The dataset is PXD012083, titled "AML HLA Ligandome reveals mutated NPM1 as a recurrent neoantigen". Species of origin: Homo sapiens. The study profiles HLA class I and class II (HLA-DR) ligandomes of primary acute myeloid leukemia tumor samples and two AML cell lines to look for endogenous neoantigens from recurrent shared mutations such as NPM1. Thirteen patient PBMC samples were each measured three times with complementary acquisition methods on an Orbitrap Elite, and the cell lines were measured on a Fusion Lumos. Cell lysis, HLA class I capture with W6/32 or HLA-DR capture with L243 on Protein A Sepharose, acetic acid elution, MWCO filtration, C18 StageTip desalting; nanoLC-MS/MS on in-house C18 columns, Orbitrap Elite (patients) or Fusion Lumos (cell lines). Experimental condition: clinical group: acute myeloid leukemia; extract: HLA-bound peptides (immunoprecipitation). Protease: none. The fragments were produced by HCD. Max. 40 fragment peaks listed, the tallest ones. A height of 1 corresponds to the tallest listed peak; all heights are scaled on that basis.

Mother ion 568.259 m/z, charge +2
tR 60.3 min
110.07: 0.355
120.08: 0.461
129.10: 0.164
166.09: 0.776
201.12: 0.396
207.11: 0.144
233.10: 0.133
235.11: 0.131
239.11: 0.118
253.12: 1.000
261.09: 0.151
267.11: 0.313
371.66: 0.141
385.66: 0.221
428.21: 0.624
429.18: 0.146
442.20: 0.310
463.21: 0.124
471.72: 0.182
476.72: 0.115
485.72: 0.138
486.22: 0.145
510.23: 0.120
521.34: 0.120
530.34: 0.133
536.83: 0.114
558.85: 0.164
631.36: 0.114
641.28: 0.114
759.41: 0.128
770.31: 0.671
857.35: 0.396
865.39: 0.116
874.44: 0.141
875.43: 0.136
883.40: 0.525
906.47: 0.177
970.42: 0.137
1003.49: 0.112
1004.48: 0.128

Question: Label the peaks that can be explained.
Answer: y1 +F 166.09 | y2 +S 253.12 | b2 +HE 267.11 | b4 +KD 510.23 | b5 +M 641.28 | b6 +E 770.31 | b6++ 385.66 | b7 +L 883.40 | b7++ 442.20 | b8 +S 970.42 | b8++ 485.72 | y2-H2O 235.11 | b7-H2O 865.39 | b8-H2O++ 476.72 | a2 239.11 | LS internal 201.12 | ME-CO internal 233.10 | ME internal 261.09 | imm(H) 110.07 | imm(F) 120.08 | b8++ isotope 486.22

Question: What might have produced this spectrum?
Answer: HEKDMELSF - 0.99

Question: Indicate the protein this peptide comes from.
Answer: E3 ubiquitin-protein ligase makorin-3 (MKRN3, Q13064), residues 293 to 301 (shared; other genes: 1).

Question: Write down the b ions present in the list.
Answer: b2, b4, b5, b6, b7 and b8.

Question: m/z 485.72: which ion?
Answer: It is b8++ at m/z 485.72: the first 8 residues (HEKDMELS), charge 2+.

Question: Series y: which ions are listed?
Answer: y1 and y2.